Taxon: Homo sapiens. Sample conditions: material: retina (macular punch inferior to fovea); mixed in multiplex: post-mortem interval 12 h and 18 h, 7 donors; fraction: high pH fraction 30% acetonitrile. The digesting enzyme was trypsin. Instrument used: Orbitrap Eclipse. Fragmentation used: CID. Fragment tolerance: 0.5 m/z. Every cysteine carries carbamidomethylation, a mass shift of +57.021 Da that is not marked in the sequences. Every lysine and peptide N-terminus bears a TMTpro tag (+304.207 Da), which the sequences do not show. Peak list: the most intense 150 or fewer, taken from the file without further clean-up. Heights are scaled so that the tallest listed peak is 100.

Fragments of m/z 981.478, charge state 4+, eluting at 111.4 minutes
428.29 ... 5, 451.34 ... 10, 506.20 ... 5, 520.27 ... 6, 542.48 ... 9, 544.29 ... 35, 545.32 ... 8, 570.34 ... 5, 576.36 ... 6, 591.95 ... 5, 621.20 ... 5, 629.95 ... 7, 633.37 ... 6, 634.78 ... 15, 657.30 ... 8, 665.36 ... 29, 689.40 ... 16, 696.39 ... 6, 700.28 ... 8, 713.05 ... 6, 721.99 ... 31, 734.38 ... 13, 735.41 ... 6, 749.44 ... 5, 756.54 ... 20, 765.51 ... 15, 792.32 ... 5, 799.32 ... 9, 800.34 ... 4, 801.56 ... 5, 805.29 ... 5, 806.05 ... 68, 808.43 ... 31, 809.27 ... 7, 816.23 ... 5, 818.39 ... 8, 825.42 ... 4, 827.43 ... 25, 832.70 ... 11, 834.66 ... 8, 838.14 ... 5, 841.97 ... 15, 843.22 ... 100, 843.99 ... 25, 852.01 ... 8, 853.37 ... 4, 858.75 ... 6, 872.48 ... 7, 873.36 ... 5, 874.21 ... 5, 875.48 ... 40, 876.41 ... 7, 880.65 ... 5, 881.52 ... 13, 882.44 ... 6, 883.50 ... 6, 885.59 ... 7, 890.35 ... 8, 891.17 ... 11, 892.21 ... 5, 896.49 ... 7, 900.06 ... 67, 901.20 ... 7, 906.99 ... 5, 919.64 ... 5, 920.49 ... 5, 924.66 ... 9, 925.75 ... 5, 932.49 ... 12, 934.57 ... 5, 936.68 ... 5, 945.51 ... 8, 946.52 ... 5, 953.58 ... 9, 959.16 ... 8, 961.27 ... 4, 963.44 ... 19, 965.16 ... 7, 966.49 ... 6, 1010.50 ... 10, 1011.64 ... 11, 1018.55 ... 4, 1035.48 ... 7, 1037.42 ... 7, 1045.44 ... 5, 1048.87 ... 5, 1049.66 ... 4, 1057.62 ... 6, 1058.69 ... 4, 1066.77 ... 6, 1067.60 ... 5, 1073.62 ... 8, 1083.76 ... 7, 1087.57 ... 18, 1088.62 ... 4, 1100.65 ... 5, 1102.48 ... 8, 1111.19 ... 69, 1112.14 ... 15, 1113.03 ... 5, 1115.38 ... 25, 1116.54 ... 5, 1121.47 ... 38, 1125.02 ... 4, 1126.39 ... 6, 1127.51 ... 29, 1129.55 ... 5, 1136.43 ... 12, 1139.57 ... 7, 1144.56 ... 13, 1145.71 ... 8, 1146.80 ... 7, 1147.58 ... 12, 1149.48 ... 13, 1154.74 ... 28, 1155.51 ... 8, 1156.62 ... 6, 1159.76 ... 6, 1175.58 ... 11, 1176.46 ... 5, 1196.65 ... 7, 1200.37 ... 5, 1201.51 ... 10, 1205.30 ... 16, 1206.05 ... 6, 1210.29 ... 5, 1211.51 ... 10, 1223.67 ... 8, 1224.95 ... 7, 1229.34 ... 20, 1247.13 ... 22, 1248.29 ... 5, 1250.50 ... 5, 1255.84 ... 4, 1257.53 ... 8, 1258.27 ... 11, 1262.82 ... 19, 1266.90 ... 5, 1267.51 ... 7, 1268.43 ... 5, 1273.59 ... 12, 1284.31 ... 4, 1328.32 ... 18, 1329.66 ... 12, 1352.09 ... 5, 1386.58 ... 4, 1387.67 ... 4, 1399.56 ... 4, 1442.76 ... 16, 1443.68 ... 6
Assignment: NMALFEEEMDTSPM(ox)VSSLLSGLANYTNLPQGSR
Probability correct: 90%
Could also be: nothing close
Theoretical neutral mass: 3921.8759 Da; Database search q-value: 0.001; Source protein: Solute carrier family 12 member 5 (SLC12A5, Q9H2X9); Protein positions: 67-99; Species: Homo sapiens; Neutral mass: 3921.883 Da
Peaks accounted for: 544.29 [y5]; 545.32 [y5 isotope]; 657.30 [y6]; 734.38 [b4]; 735.41 [b4 isotope]; 808.43 [b11^2+]; 872.48 [y8]; 873.36 [y8 isotope]; 881.52 [b5]; 882.44 [b5 isotope]; 1010.50 [b6]; 1035.48 [y9]; 1111.19 [y21^2+]; 1121.47 [b7-H2O]; 1139.57 [b7]; 1149.48 [y10]; 1154.74 [y22^2+]; 1205.30 [y23^2+]; 1258.27 [b20-H2O^2+]; 1262.82 [y24^2+]; 1328.32 [y25^2+]; 1399.56 [b9]